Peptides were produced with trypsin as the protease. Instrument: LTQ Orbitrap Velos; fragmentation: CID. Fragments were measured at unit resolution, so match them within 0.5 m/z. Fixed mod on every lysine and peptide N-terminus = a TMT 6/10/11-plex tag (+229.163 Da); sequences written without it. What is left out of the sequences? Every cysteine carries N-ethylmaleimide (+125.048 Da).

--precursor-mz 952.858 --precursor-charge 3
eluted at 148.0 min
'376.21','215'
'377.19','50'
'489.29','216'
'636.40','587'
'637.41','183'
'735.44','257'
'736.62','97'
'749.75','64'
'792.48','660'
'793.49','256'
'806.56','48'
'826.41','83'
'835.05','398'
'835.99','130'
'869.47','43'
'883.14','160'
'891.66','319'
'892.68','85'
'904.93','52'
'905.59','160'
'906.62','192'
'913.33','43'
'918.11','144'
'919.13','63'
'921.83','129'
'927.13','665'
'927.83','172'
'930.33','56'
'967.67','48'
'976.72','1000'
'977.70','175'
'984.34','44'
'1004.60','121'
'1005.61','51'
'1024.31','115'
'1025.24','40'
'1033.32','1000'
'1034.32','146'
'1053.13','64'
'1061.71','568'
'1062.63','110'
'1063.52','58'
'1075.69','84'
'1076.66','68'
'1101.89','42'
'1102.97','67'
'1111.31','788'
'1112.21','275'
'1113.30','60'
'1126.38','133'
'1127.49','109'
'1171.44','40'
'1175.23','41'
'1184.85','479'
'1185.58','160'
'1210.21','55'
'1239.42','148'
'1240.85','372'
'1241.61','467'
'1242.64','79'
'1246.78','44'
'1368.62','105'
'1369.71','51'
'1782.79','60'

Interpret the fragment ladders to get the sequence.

The precursor at m/z 952.858 with charge 3+ has a neutral mass of 2855.552 Da.

y series | from C-terminus | start H2O + H+ (19.018):
y1 376.21: +357.19 = K(+229.16)
y2 489.29: +113.08 = L/I
y3 636.40: +147.11 = F
y4 735.44: +99.04 = V
y5 792.48: +57.04 = G
y6 905.59: +113.11 = L/I
y7 1004.60: +99.01 = V
y8 1075.69: +71.09 = A
From the last y ion up to MH+: 1780.87 = a stretch that the mass alone does not identify

Stepping through the b ions from the N-terminus, beginning from a proton (1.007):
b1 377.19: +376.18 = F with the terminal +229.16
b(n) 869.47: +492.28 = a stretch that the mass alone does not identify
b(n) 984.34: +114.87 = D
b(n) 1126.38: +142.04 = tentatively A + A
b(n) 1239.42: +113.04 = L/I
b(n) 1368.62: +129.20 = E

Across the two ladders, b 1368.62 to the complement of y 1075.69: 413.26 = a stretch that the mass alone does not identify

These steps get as far as F<492.28>D<142.04>LE<413.26>AVLGVFLK, leaving the gaps open. I and L are not distinguished.

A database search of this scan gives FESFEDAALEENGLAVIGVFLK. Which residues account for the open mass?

ESFE weighs 492.186, for the gap of 492.28.
AA weighs 142.074, for the gap of 142.04.
ENGL weighs 413.191, for the gap of 413.26.
Whole peptide: calculated 2855.536 Da, measured 2855.552.

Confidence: confident, 99%
Fragment annotation: y1 376.21, b1 377.19, y2 489.29, y3 636.40, y3 13C 637.41, y4 735.44, y4 13C 736.62, b11^2 749.75, y5 792.48, y5 13C 793.49, b12^2 806.56, b13^2 835.05, b5 869.47, b14^2 891.66, y6 905.59, b15-18^2 918.11, b15^2 927.13, b16^2 976.72, b6 984.34, y7 1004.60, y7 13C 1005.61, b17^2 1033.32, b18^2 1061.71, y8 1075.69, y8 13C 1076.66, b19^2 1111.31, b8 1126.38, b8 13C 1127.49, b20^2 1184.85, b9 1239.42, y21^2 1240.85, b21^2 1241.61, b10 1368.62, b10 13C 1369.71